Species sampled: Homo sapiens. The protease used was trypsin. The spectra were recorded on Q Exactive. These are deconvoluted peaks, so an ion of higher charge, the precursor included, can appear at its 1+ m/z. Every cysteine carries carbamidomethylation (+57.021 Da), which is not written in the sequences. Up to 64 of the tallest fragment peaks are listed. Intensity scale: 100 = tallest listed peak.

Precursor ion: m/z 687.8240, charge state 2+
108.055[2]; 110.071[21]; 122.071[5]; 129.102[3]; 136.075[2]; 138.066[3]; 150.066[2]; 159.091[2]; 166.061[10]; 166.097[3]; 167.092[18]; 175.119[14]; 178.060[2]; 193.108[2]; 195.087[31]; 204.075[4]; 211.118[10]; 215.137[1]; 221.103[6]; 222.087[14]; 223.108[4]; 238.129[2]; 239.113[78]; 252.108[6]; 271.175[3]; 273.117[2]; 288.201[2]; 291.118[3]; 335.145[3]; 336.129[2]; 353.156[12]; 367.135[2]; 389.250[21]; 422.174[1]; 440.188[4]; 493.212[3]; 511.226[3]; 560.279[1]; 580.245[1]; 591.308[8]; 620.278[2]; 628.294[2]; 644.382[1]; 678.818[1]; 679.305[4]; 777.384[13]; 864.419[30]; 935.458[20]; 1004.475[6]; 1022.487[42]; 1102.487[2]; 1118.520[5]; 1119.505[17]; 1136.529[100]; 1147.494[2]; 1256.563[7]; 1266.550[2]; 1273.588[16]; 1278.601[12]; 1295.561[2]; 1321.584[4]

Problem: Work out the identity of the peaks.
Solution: 110.071 H immonium, 159.091 W immonium, 175.119 y(1), 211.118 a(2), 215.137 internal TL, 221.103 b(2)-18, 239.113 b(2), 252.108 internal HN, 271.175 y(2)-17, 273.117 internal NSA, 288.201 y(2), 291.118 b(6)-17^2, 335.145 b(3)-18, 336.129 b(3)-17, 353.156 b(3), 389.250 y(3), 422.174 b(4)-18, 440.188 b(4), 493.212 b(5)-18, 511.226 b(5), 580.245 b(6)-18, 591.308 y(5), 628.294 y(11)-18^2, 678.818 p-18^2, 679.305 p-17^2, 777.384 y(6), 864.419 y(7), 935.458 y(8), 1004.475 y(9)-18, 1022.487 y(9), 1118.520 y(10)-18, 1119.505 y(10)-17, 1136.529 y(10), 1256.563 y(11)-17, 1273.588 y(11)

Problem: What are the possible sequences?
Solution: THNSASWSDTLR (confidence 99%)

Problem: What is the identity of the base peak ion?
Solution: At m/z 1136.529: y(10), corresponding to the last 10 residues (NSASWSDTLR), charge 1+.

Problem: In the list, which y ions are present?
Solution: y1, y2, y3, y5, y6, y7, y8, y9, y10 and y11.

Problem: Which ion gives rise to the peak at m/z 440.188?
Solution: The peak at m/z 440.188 comes from b(4), that is, the first 4 residues (THNS), charge 1+.

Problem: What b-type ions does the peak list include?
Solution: b2, b3, b4 and b5.